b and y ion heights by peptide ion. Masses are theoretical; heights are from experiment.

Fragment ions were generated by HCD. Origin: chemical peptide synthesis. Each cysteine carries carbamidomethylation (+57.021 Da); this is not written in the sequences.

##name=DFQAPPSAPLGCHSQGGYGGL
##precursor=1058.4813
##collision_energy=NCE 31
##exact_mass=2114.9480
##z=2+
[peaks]
[132.102,6] y1
[246.145,23] y3
[263.103,131] b2
[391.161,347] b3
[409.208,18] y4
[462.198,211] b4
[466.230,8] y5
[523.251,35] y6
[559.251,32] b5
[651.310,18] y7
[651.798,10] y13++
[738.342,33] y8
[743.336,19] b7
[779.359,69] y16++
[814.373,80] b8
[827.886,999] y17++
[863.404,50] y18++
[875.401,53] y9
[1035.431,26] y10
[1092.453,67] y11
[1302.590,154] y13
[1373.627,30] y14
[1460.659,20] y15
[1557.711,22] y16
[1654.764,28] y17

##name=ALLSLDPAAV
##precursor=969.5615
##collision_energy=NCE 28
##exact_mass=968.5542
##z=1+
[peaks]
[185.128,157] b2
[189.123,29] y2
[260.160,26] y3
[298.213,203] b3
[357.213,999] y4
[385.245,206] b4
[472.240,195] y5
[498.329,67] b5
[613.356,337] b6
[672.356,33] y7
[710.408,24] b7
[781.445,124] b8
[785.440,41] y8
[852.483,168] b9
[898.524,2] y9

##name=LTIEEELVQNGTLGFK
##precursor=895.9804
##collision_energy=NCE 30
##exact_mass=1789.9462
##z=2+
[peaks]
[147.113,380] y1
[215.139,648] b2
[351.203,273] y3
[457.266,199] b4
[464.287,327] y4
[715.351,302] b6
[736.399,474] y7
[828.435,205] b7
[864.457,779] y8
[963.526,999] y9
[1076.610,467] y10
[1205.652,437] y11
[1334.695,456] y12
[1463.738,253] y13

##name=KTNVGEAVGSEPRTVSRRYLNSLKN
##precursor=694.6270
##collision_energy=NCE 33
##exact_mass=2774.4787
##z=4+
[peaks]
[133.061,775] y1
[230.150,152] b2
[261.156,128] y2
[315.166,125] b6++
[426.235,75] y7++
[443.261,75] b4
[568.660,532] y14+++
[629.325,90] b6
[642.349,94] b18+++
[692.715,91] y18+++
[716.394,230] y19+++
[759.408,228] y20+++
[772.412,147] b21+++
[778.416,999] y21+++
[811.438,393] y22+++
[839.117,283] b23+++
[849.453,489] y23+++
[852.487,191] y14++
[883.135,946] y24+++
[989.035,184] y17++
[1167.120,261] y21++

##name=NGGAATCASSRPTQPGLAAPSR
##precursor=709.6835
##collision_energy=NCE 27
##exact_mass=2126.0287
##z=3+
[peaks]
[172.072,112] b2
[175.119,59] y1
[229.093,210] b3
[300.130,162] b4
[384.722,161] y8++
[616.278,61] b13++
[669.368,434] y13++
[712.884,296] y14++
[748.402,547] y15++
[768.436,252] y8
[828.418,562] y16++
[878.942,999] y17++
[914.460,967] y18++
[949.979,293] y19++
[978.489,250] y20++

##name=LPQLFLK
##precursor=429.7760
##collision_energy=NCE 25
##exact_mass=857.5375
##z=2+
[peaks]
[147.113,61] y1
[211.144,56] b2
[260.197,17] y2
[339.203,20] b3
[373.234,999] y6++
[407.265,16] y3
[520.349,32] y4
[599.355,35] b5
[648.408,134] y5
[712.439,18] b6
[745.461,313] y6

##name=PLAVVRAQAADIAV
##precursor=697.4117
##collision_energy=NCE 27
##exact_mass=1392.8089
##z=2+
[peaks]
[118.086,17] y1
[189.123,107] y2
[211.144,79] b2
[282.181,67] b3
[302.207,17] y3
[381.250,46] b4
[417.234,7] y4
[418.261,15] b8++
[453.780,36] b9++
[480.318,15] b5
[488.271,6] y5
[489.298,41] b10++
[546.812,999] b11++
[559.309,5] y6
[603.354,218] b12++
[636.419,20] b6
[638.872,120] b13++
[687.367,3] y7
[707.456,15] b7
[835.515,47] b8
[906.552,30] b9
[914.505,17] y9
[977.589,47] b10
[1013.574,30] y10
[1092.616,250] b11
[1112.642,18] y11
[1183.679,51] y12
[1205.700,82] b12
[1276.737,16] b13
[1296.763,8] y13

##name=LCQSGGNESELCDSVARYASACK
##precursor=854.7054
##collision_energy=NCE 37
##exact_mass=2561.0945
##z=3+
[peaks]
[147.113,330] y1
[274.122,999] b2
[307.143,807] y2
[378.181,305] y3
[402.181,114] b3
[465.213,428] y4
[536.250,181] y5
[556.779,130] y10++
[614.293,71] y11++
[694.308,186] y12++
[699.313,178] y6
[750.850,166] y13++
[815.372,133] y14++
[855.414,278] y7
[858.888,156] y15++
[923.409,94] y16++
[926.451,325] y8
[980.430,86] y17++
[1025.520,161] y9
[1037.452,130] y19++
[1080.968,117] y20++
[1112.552,540] y10
[1128.486,106] b21++
[1227.579,334] y11
[1387.609,573] y12
[1500.693,306] y13
[1629.736,128] y14
[1716.768,172] y15

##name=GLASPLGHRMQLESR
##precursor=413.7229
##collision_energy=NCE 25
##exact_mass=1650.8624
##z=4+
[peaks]
[171.113,93] b2
[175.119,9] y1
[242.150,11] b3
[262.151,38] y2
[352.850,3] y8+++
[371.858,6] y9+++
[391.194,7] y3
[409.552,18] y10+++
[426.235,6] b5
[441.903,999] y11+++
[460.243,22] y7++
[470.914,235] y12+++
[494.593,197] y13+++
[504.278,9] y4
[528.772,48] y8++
[532.288,11] y14+++
[557.283,369] y9++
[613.825,187] y10++
[632.336,6] y5
[662.351,388] y11++
[705.867,19] y12++
[763.377,3] y6

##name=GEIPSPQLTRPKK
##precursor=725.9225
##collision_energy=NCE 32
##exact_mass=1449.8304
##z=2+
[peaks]
[147.113,101] y1
[187.071,250] b2
[300.155,104] b3
[372.261,56] y3
[484.306,846] y8++
[527.822,187] y9++
[576.348,999] y10++
[629.409,88] y5
[632.890,219] y11++
[742.493,107] y6
[870.552,56] y7
[967.605,387] y8
[1054.637,173] y9
[1151.690,895] y10

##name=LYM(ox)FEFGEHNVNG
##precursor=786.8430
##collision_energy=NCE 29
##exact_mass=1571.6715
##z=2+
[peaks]
[190.082,553] y2
[277.155,896] b2
[424.190,805] b3
[540.253,653] y5
[642.771,423] b10++
[700.301,180] b5
[726.317,599] y7
[730.301,180] y12++
[873.385,924] y8
[1002.428,372] y9
[1149.496,999] y10
[1296.531,602] y11
[1383.604,238] b11

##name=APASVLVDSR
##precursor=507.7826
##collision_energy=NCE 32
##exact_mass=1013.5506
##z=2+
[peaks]
[169.097,949] b2
[175.119,159] y1
[240.134,380] b3
[262.151,999] y2
[327.166,139] b4
[377.178,112] y3
[426.235,183] b5
[472.264,706] y9++
[476.246,356] y4
[539.319,39] b6
[589.330,874] y5
[688.399,389] y6
[753.414,39] b8
[775.431,848] y7
[846.468,887] y8
[943.521,74] y9

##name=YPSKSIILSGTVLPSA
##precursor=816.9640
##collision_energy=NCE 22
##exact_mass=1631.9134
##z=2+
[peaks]
[177.087,10] y2
[261.123,4] b2
[274.140,999] y3
[348.155,4] b3
[387.224,154] y4
[476.250,9] b4
[486.292,8] y5
[563.282,5] b5
[574.322,34] b11++
[587.340,4] y6
[623.856,111] b12++
[644.361,14] y7
[676.366,28] b6
[680.398,146] b13++
[728.924,32] b14++
[731.393,39] y8
[735.432,16] y15++
[772.440,41] b15++
[789.451,64] b7
[844.477,33] y9
[902.535,71] b8
[957.562,12] y10
[989.567,33] b9
[1046.588,6] b10
[1147.636,24] b11
[1246.704,94] b12
[1359.788,453] b13

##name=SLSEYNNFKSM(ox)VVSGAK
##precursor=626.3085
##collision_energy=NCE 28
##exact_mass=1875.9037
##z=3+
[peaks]
[147.113,56] y1
[201.123,261] b2
[218.150,13] y2
[275.171,15] y3
[288.155,12] b3
[362.203,63] y4
[461.272,20] y5
[461.755,16] y9++
[592.311,42] y11++
[649.332,104] y12++
[708.827,60] b12++
[730.864,232] y13++
[794.408,85] y8
[795.385,141] y14++
[830.388,77] b15++
[838.901,999] y15++
[922.503,41] y9